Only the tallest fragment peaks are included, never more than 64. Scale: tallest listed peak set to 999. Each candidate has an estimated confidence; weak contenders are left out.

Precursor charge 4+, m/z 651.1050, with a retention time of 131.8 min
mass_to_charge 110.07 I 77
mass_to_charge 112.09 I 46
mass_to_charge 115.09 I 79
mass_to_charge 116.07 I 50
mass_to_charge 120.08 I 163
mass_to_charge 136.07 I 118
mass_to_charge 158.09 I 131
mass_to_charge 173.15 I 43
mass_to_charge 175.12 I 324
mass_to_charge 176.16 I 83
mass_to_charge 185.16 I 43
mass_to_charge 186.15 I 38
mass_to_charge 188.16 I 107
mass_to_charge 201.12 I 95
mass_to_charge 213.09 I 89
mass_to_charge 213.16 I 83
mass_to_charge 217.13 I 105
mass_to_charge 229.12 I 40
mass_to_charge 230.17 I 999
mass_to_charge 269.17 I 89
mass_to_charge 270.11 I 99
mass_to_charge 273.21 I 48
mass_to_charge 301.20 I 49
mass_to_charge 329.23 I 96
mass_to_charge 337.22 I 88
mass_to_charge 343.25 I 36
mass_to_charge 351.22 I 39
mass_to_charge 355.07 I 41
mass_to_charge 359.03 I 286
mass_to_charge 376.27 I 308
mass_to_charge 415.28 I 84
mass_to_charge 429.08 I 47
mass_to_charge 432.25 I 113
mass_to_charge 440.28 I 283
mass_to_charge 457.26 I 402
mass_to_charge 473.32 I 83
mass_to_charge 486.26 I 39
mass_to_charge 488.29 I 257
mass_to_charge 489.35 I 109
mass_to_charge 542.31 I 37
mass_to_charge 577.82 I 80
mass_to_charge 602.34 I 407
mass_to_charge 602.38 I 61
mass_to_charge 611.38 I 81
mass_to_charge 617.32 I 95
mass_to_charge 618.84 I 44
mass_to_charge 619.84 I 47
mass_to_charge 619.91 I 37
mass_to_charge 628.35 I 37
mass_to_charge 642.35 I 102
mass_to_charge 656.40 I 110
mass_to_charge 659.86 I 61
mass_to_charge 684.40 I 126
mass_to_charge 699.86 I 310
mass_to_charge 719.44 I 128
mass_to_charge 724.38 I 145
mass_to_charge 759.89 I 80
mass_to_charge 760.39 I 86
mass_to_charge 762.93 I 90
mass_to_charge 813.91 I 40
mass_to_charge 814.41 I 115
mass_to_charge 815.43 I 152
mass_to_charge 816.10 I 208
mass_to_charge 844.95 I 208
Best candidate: [TMT6plex]-ARPFPDGLAEDIDK[TMT6plex]GEVSAR, probability 0.99
Chemical formula: C108[13C]8H187N29[15N]2O36
Theoretical neutral mass: 2600.3964 Da
Cleavages seen: 10 of 19
Residues the ladder does not order: R2-F4, P5-D6, G7-L8, I12-D13, K14-E16, V17-A19
Assigned peaks: 112.09 (imm(R-NH3)); 120.08 (imm(F)); 158.09 (y1-NH3); 175.12 (y1); 201.12 (int. DI-CO); 213.09 (int. PD); 229.12 (int. DI); 230.17 (tag ion); 269.17 (b3-NH3++); 270.11 (int. PDG); 273.21 (a1); 301.20 (b1); 351.22 (b4++); 415.28 (int. K[TMT6plex]G); 432.25 (y4); 440.28 (b2-NH3); 457.26 (b6++); 488.29 (y7++); 542.31 (b8++); 577.82 (b9++); 602.34 (y9++); 642.35 (b10++); 659.86 (y10++); 684.40 (b4-NH3); 699.86 (b11++); 724.38 (y11++); 759.89 (y12++); 760.39 (y12++ 13C); 813.91 (b13++); 844.95 (y14++)

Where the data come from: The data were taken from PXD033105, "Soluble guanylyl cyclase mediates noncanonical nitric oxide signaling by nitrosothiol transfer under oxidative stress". The study covers Mus musculus and Rattus norvegicus. Digestion of the proteins employed trypsin. Acquisition was done on Q Exactive HF.